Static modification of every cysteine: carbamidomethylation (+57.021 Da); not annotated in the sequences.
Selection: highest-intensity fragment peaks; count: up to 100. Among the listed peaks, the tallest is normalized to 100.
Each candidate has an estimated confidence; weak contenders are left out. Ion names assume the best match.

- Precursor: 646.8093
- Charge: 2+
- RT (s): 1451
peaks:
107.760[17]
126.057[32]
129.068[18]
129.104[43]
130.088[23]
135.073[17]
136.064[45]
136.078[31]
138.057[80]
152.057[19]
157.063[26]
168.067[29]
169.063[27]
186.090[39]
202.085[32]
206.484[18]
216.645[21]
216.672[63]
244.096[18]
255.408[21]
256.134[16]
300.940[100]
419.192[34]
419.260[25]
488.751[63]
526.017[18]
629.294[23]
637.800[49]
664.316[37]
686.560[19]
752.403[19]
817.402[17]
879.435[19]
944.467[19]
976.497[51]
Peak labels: 664.316 y5; 879.435 y7 +SK; 976.497 y8 +P; 488.751 y8^2; 202.085 b2 +SN; 629.294 b6; 637.800 precursor-18^2
Ranked matches: {"SNDPSKEAW[Oxidation]SR": 0.35}

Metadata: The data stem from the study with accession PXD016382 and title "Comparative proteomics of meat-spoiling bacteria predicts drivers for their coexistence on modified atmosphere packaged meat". The sample: material: bacterial cells; medium: meat simulation medium; time: exponential growth phase. Enzyme: trypsin. Mass spectrometer Q Exactive HF-X, fragmentation HCD.